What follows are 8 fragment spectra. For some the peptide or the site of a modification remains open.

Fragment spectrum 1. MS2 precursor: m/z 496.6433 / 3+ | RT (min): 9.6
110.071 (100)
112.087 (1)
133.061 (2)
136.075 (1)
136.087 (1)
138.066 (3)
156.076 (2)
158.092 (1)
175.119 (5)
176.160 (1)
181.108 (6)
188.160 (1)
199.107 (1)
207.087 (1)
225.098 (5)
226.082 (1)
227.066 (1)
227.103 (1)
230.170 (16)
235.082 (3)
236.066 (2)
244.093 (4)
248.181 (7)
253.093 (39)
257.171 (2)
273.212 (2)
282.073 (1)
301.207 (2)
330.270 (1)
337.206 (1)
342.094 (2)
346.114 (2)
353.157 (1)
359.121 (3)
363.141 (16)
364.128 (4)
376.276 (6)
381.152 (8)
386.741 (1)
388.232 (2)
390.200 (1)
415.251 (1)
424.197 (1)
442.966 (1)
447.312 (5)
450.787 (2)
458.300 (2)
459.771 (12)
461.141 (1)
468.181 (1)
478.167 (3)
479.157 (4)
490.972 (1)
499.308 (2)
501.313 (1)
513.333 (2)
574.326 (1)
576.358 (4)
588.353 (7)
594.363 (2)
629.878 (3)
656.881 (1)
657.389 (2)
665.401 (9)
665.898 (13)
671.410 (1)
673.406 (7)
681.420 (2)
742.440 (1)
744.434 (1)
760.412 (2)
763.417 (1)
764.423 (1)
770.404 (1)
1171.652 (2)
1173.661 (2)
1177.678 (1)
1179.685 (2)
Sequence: (+229.16)-ANAGK(+229.16)PK(+229.16)D
Match probability: 0.30
Fragment annotation: y3+ = 588.353; y7++ = 594.363; b1+ = 301.207; b2+ = 415.251; b5++ = 450.787; b6++ = 499.308; a1+ = 273.212; a3+ = 458.300; prec-NH3+++ = 490.972; whole tag = 230.170

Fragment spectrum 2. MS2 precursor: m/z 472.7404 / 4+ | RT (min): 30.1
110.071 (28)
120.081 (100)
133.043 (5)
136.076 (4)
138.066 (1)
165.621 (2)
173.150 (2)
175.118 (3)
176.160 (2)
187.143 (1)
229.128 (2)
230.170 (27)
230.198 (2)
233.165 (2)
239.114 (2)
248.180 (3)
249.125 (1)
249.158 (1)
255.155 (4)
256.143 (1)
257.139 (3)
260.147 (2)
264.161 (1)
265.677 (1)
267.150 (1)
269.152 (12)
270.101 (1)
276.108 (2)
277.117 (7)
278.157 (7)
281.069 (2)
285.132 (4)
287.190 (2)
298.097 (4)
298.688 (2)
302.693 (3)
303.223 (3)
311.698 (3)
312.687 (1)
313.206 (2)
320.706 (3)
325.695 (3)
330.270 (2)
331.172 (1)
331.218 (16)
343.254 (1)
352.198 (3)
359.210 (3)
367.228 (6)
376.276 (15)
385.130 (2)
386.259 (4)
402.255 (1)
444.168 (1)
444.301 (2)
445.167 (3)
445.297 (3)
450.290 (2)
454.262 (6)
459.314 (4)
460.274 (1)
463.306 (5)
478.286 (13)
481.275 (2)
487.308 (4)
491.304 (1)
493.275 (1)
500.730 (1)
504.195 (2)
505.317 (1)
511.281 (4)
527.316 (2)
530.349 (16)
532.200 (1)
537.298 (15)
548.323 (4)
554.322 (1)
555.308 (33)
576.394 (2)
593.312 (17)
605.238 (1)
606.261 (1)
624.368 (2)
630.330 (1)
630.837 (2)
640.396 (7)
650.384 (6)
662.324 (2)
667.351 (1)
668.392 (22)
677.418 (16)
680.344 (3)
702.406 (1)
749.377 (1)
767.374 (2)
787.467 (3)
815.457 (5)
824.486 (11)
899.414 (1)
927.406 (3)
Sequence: (+229.16)-TFDSSC(+57.02)HFFAT(-18.01)K(+229.16)
Match probability: 0.90
Formula: C81[13C]8H128N18[15N]2O23S; Explained intensity: 55%; Protein match: SPARC (SPARC, P09486); Location: 118-129; Protein's organism: Homo sapiens
Fragment annotation: y1+ = 376.276; y2+ = 459.314; y3+ = 530.349; y3++ = 265.677; y4+ = 677.418; y5+ = 824.486; y6++ = 481.275; b1+ = 331.218; b2+ = 478.286; b3+ = 593.312; b4+ = 680.344; b5+ = 767.374; b6+ = 927.406; b2-H2O+ = 460.274; a1+ = 303.223; a2+ = 450.290; a6+ = 899.414; internal-HF-CO = 257.139; internal-C(+57.02)H-CO = 270.101; internal-HF = 285.132; internal-C(+57.02)H = 298.097; internal-SC(+57.02)H = 385.130; internal-C(+57.02)HF = 445.167; internal-SC(+57.02)HF = 532.200; immonium H = 110.071; immonium F = 120.081; immonium C(cam) = 133.043; whole tag = 230.170

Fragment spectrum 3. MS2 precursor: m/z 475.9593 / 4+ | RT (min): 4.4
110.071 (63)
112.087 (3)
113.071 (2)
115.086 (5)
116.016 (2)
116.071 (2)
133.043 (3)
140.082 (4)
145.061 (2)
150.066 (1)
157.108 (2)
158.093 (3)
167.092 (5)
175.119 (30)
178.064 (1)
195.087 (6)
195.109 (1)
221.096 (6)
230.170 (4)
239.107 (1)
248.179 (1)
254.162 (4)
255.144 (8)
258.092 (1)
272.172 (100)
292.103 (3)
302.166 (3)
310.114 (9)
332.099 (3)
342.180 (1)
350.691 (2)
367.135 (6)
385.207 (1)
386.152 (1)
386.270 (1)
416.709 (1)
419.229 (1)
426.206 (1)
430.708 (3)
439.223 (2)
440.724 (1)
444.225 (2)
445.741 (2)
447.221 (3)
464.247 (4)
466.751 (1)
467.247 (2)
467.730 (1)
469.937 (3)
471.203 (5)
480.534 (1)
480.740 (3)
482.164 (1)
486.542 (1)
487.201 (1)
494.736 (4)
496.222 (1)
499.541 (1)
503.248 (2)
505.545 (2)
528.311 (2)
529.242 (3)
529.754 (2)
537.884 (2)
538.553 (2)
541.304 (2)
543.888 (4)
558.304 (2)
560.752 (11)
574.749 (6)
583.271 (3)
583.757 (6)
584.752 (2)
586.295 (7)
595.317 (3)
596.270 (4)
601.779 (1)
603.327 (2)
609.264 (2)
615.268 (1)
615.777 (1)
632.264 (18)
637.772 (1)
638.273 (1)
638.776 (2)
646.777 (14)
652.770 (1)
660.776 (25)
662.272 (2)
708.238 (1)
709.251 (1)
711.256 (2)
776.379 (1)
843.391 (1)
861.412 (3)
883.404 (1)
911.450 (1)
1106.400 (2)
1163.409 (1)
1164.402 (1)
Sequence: (+229.16)-GC(+57.02)RPC(+57.02)QC(+57.02)N(+0.98)GHGDPR
Match probability: 0.99
Formula: C70[13C]4H118N27[15N]O25S3; Explained intensity: 68%; Protein match: Multiple epidermal growth factor-like domains protein 8 (MEGF8, Q7Z7M0); Location: 1207-1220; Protein's organism: Homo sapiens
Fragment annotation: y1+ = 175.119; y2+ = 272.172; y4+ = 444.225; b2+ = 447.221; b3+ = 603.327; b3++ = 302.166; b4++ = 350.691; b5++ = 430.708; b6++ = 494.736; b7++ = 574.749; b8++ = 632.264; b9++ = 660.776; b10+++ = 486.542; b11+++ = 505.545; b12+++ = 543.888; y1-H2O+ = 157.108; y1-NH3+ = 158.093; y2-H2O+ = 254.162; y2-NH3+ = 255.144; y4-H2O+ = 426.206; b3-NH3+ = 586.295; b4-NH3++ = 342.180; a2+ = 419.229; internal-GH-CO = 167.092; internal-GH = 195.087; internal-PC(+57.02) = 258.092; internal-N(+0.98)GH = 310.114; internal-N(+0.98)GHG = 367.135; internal-PC(+57.02)Q = 386.152; immonium H = 110.071; immonium R-NH3 = 112.087; immonium C(cam) = 133.043; whole tag = 230.170

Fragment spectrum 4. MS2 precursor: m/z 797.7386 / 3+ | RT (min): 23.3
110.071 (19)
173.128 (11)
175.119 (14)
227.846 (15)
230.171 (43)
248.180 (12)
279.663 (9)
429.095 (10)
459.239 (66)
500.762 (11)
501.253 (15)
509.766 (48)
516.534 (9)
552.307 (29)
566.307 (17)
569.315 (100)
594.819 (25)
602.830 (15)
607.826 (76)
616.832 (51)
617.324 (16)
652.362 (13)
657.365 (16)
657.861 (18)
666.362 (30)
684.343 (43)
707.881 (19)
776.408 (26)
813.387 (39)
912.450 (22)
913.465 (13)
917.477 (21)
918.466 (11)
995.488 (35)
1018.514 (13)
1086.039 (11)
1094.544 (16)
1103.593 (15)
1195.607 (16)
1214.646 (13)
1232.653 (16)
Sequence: (+229.16)-MRPSTDTITVM(+15.99)VEN(+0.98)SHGLR with an M+1 precursor
Match probability: 0.55
Fragment annotation: y1+ = 175.119; y5+ = 569.315; y6+ = 684.343; y7+ = 813.387; y8+ = 912.450; b6+ = 917.477; b6++ = 459.239; b7+ = 1018.514; b7++ = 509.766; b8++ = 566.307; b9+ = 1232.653; b9++ = 616.832; b10++ = 666.362; y9-CH4SO+ = 995.488; b7-H2O++ = 500.762; b7-NH3++ = 501.253; b9-H2O+ = 1214.646; b9-H2O++ = 607.826; b10-H2O++ = 657.365; b10-NH3++ = 657.861; prec++ = 1195.607; immonium H = 110.071; whole tag = 230.171

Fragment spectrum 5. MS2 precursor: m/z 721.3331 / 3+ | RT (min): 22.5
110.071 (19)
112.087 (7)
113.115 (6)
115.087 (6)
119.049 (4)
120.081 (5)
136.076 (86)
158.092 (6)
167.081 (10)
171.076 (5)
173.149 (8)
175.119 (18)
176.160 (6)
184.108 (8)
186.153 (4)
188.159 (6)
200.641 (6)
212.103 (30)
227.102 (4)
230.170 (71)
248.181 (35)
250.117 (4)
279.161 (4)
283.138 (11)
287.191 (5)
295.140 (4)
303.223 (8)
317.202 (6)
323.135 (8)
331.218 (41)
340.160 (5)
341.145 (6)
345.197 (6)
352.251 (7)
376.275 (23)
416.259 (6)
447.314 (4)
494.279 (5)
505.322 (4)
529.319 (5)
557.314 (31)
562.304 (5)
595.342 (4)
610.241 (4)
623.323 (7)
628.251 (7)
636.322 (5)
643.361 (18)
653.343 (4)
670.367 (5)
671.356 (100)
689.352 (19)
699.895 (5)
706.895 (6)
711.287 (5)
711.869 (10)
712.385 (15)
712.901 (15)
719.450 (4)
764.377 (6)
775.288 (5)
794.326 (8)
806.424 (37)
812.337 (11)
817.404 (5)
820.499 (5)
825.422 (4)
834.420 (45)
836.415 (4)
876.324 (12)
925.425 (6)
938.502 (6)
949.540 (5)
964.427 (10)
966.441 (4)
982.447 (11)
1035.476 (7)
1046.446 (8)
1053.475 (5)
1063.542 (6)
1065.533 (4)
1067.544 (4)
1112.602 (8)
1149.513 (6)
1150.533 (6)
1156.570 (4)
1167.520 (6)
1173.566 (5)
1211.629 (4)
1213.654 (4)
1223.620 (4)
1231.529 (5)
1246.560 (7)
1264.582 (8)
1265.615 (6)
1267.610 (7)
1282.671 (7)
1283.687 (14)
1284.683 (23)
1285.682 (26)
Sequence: (+229.16)-TPENYPNAGLTM(+31.99)NYC(+57.02)R
Match probability: 0.90
Formula: C88[13C]4H141N24[15N]O31S2; Explained intensity: 48%; Protein match: Plasminogen (PLG, P00747); Location: 412-427; Protein's organism: Homo sapiens
Fragment annotation: y1+ = 175.119; y5+ = 775.288; y6+ = 876.324; y8+ = 1046.446; y10+ = 1231.529; b1+ = 331.218; b3+ = 557.314; b4+ = 671.356; b5+ = 834.420; b9+ = 1173.566; y1-NH3+ = 158.092; b4-H2O+ = 653.343; b5-NH3+ = 817.404; a1+ = 303.223; a3+ = 529.319; a4+ = 643.361; a5+ = 806.424; internal-PNA = 283.138; internal-PEN-H2O = 323.135; internal-PNAG = 340.160; internal-PEN = 341.145; immonium R-NH3 = 112.087; immonium Y = 136.076; whole tag = 230.170

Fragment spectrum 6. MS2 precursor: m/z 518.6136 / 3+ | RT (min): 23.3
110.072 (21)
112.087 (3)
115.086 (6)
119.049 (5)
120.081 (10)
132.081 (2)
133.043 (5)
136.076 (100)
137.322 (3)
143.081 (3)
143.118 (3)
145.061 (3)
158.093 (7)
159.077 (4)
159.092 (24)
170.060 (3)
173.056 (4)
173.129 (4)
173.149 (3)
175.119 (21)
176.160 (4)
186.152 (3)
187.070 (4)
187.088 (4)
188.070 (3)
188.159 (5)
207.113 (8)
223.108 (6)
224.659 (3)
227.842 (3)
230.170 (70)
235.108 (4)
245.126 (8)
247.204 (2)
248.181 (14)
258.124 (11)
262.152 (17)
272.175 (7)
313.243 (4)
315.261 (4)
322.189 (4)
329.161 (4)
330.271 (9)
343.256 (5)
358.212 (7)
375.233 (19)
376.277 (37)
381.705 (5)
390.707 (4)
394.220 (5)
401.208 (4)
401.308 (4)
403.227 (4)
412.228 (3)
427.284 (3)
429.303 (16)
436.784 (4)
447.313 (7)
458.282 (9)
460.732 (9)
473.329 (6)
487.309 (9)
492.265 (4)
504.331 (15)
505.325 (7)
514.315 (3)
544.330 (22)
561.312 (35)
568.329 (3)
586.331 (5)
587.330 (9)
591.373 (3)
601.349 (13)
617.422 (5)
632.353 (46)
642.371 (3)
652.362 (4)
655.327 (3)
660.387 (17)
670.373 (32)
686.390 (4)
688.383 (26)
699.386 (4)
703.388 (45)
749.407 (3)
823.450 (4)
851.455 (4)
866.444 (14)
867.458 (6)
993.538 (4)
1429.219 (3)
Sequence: K(+229.16)ADGSYAAWLSR
Match probability: 0.98
Formula: C67[13C]4H109N18[15N]O20; Explained intensity: 65%
Fragment annotation: y1+ = 175.119; y2+ = 262.152; y3+ = 375.233; y4+ = 561.312; y5+ = 632.353; y6+ = 703.388; y7+ = 866.444; b2+ = 429.303; b3+ = 544.330; b4+ = 601.349; b5+ = 688.383; b6+ = 851.455; y1-NH3+ = 158.093; y2-NH3+ = 245.126; y3-NH3+ = 358.212; b5-H2O+ = 670.373; a1+ = 330.271; a2+ = 401.308; a5+ = 660.387; a6+ = 823.450; internal-AA-CO = 115.086; internal-AA = 143.081; internal-GS = 145.061; internal-AD-CO = 159.077; internal-DG = 173.056; internal-AD = 187.070; internal-YA-CO = 207.113; internal-YA = 235.108; internal-AW = 258.124; internal-AAW = 329.161; immonium R-NH3 = 112.087; immonium Y = 136.076; immonium W = 159.092; whole tag = 230.170

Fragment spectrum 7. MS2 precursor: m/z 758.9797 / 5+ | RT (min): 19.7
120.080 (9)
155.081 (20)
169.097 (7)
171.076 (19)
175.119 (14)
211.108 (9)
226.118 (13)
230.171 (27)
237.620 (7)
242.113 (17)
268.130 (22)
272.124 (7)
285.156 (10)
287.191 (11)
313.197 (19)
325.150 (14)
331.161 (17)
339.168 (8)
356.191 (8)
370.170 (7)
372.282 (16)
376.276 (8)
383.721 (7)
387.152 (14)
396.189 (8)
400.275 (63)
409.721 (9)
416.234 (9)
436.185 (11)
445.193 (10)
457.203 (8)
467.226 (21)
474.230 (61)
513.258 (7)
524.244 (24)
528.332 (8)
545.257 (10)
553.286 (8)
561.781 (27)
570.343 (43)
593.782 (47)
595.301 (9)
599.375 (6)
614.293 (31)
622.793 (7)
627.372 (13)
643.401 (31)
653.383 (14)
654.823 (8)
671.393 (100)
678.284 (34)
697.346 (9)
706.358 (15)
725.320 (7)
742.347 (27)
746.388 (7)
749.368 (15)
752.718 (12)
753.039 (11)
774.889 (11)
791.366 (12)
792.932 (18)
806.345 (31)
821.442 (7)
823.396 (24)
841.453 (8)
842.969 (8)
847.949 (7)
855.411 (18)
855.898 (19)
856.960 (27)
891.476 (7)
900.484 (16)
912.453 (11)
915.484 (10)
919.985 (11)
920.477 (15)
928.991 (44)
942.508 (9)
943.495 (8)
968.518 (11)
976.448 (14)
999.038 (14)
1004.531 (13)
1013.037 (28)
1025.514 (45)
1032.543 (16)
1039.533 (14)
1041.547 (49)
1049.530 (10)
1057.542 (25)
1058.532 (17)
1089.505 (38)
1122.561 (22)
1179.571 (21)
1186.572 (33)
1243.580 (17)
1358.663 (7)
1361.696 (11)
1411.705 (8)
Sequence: (+229.16)-GLP(+15.99)GTP(+15.99)GTDGP(+15.99)K(+229.16)GASGPAGPP(+15.99)GAQGPP(+15.99)GLQGM(+15.99)P(+15.99)GER
Match probability: 0.70
Fragment annotation: y1+ = 175.119; y4+ = 474.230; y4++ = 237.620; y6+ = 678.284; y7+ = 806.345; y9+ = 976.448; y10+ = 1089.505; y10++ = 545.257; y11+ = 1186.572; y11++ = 593.782; y12+ = 1243.580; y17++ = 855.411; b1+ = 287.191; b2+ = 400.275; b4+ = 570.343; b5+ = 671.393; b7+ = 841.453; b8+ = 942.508; b9+ = 1057.542; b12++ = 792.932; b13++ = 821.442; b14++ = 856.960; b15++ = 900.484; b16++ = 928.991; b18++ = 1013.037; b19++ = 1041.547; y4-NH3+ = 457.203; y6-CH4SO+ = 614.293; y7-CH4SO+ = 742.347; y9-CH4SO+ = 912.453; y10-CH4SO++ = 513.258; y11-CH4SO+ = 1122.561; y11-CH4SO++ = 561.781; y12-CH4SO+ = 1179.571; y17-CH4SO++ = 823.396; y27-H2O++ = 1358.663; b5-H2O+ = 653.383; b9-H2O+ = 1039.533; b14-H2O++ = 847.949; b15-H2O++ = 891.476; b16-H2O++ = 919.985; b16-NH3++ = 920.477; b17-H2O++ = 968.518; b18-NH3++ = 1004.531; b19-H2O++ = 1032.543; a2+ = 372.282; a5+ = 643.401; internal-GP = 155.081; internal-PA = 169.097; internal-P(+15.99)G = 171.076; internal-PP(+15.99) = 211.108; internal-GPA = 226.118; internal-SGP = 242.113; internal-GPP(+15.99) = 268.130; internal-P(+15.99)GT = 272.124; internal-GPP(+15.99)G = 325.150; internal-AGPP(+15.99) = 339.168; internal-GLQG = 356.191; internal-P(+15.99)GAQ = 370.170; internal-P(+15.99)GTD = 387.152; internal-QGPP(+15.99) = 396.189; internal-PP(+15.99)GAQ = 467.226; internal-PP(+15.99)GAQG = 524.244; internal-GP(+15.99)K(+229.16) = 528.332; internal-P(+15.99)K(+229.16)GA = 599.375; whole tag = 230.171

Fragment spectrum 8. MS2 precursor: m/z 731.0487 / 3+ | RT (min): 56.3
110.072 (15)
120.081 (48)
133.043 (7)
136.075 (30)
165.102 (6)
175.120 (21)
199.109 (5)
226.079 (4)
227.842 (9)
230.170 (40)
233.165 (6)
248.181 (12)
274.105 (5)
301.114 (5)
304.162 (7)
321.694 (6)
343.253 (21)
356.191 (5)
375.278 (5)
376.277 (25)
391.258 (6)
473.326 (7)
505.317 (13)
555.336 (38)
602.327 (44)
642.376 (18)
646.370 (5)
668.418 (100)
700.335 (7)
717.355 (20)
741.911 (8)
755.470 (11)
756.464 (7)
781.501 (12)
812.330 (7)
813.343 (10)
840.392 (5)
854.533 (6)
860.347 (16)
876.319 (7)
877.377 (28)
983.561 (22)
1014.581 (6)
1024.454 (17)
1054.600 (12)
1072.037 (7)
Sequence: (+229.16)-LPDLISDALFC(+57.02)N(+0.98)GQIER
Match probability: 0.98
Formula: C93[13C]4H156N23[15N]O31S; Explained intensity: 65%; Protein match: Neurexin-1 (NRXN1, Q9ULB1); Location: 1062-1078; Protein's organism: Homo sapiens
Fragment annotation: y1+ = 175.120; y2+ = 304.162; y5+ = 602.327; y6+ = 717.355; y7+ = 877.377; y8+ = 1024.454; b1+ = 343.253; b3+ = 555.336; b4+ = 668.418; b5+ = 781.501; b7+ = 983.561; b8+ = 1054.600; y6-NH3+ = 700.335; y7-NH3+ = 860.347; internal-SDA = 274.105; internal-N(+0.98)GQ = 301.114; immonium F = 120.081; immonium C(cam) = 133.043; whole tag = 230.170

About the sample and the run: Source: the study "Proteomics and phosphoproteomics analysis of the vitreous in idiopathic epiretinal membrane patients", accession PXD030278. Organism(s): Homo sapiens. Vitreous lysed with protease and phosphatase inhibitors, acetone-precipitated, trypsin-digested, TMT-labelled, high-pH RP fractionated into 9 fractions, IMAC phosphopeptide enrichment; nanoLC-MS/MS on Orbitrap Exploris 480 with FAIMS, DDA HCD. Experimental condition: material: vitreous humor. Digest: trypsin. Acquisition details: instrument Orbitrap Exploris 480, fragmentation HCD.